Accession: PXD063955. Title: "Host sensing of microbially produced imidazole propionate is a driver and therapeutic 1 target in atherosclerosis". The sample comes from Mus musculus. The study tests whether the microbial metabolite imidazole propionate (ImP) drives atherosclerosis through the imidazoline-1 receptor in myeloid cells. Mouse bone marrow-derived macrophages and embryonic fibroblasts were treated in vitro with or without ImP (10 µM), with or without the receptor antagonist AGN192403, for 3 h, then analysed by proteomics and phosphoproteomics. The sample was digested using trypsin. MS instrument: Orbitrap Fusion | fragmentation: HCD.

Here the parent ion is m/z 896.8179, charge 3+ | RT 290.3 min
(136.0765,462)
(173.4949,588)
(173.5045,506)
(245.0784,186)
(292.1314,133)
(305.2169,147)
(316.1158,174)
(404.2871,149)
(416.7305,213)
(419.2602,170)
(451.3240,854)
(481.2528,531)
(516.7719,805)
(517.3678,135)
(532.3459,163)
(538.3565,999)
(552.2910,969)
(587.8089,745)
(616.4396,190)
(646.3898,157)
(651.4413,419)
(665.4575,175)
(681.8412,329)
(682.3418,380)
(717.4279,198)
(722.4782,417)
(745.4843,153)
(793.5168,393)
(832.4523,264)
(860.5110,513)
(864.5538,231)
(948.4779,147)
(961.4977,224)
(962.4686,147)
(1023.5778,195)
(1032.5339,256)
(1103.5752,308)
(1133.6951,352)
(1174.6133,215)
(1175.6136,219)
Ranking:
1. [TMTpro]-VLVEDYC[Carbamidomethyl]C[Carbamidomethyl]LVPGSVQTLK[TMTpro] - 0.90
Calculated mass: 2687.4523 Da
Mass error: -7.6 ppm
Share of listed intensity explained: 27%
Bonds covered: 10 of 17
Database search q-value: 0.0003
From protein: Integrator complex subunit 15 (Ints15, Q8BGA7)
Order taken from the database: C7-V10, P11-V14, T16-L17
Assignments:
imm. Y: 136.08
whole tag: 305.22
b1: 404.29
y1: 451.32
b2: 517.37
b3: 616.44
y3: 665.46
b4: 745.48
y4: 793.52
b5: 860.51
b6: 1023.58
y8: 1133.70
Looks chimeric with: [TMTpro]-NINADEAAAMGAVYQAAALSK[TMTpro]/3 at m/z 896.48, with b2 532.35, y2 538.36, b3 646.39, y3 651.44, b4 717.43, y4 722.48, b5 832.45, y6 864.55, b6 961.50, b7 1032.53, b8 1103.58, b9 1174.61